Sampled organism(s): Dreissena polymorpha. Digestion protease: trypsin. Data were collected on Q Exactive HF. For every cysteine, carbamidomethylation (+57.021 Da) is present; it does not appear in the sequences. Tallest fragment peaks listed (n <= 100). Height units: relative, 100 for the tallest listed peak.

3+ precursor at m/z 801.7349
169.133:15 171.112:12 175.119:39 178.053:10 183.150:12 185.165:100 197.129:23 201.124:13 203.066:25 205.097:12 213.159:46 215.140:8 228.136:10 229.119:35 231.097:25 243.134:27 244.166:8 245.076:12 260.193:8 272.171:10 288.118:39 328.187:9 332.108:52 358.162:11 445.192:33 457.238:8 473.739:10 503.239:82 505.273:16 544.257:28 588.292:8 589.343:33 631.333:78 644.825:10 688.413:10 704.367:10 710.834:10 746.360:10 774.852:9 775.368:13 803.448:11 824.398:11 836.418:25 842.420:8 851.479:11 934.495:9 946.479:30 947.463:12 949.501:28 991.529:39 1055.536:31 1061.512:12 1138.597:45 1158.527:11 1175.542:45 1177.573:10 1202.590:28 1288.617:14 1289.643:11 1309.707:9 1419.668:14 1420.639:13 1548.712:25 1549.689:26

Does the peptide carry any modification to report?
No modifications to list.

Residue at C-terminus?
That is arginine (R).

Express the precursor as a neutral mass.
Take the m/z, subtract 1.00728, multiply what remains by 3, and you get 2402.183 Da.

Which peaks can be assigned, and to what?
185.165 -> a2, 503.239 -> y4, 631.333 -> y5, 332.108 -> internal SDE, 213.159 -> b2, 1175.542 -> y10, 175.119 -> y1, 229.119 -> internal VE, 445.192 -> internal SDEL, 946.479 -> y8, 544.257 -> b5, 243.134 -> internal EL, 203.066 -> internal SD, 1548.712 -> y13, 1288.617 -> y11, 1419.668 -> y12, 201.124 -> internal SL, 1061.512 -> y9, 245.076 -> internal DE, 1158.527 -> y10-17, 358.162 -> internal DEL, 824.398 -> y14^2+, 746.360 -> y6, 644.825 -> y11^2+, 473.739 -> y8^2+, 228.136 -> internal IN, 774.852 -> y13^2+, 328.187 -> internal VVE, 215.140 -> internal EL-28, 842.420 -> y7-17

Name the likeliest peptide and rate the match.
1. LVSDELVVEMINDSLDKPACR: 99%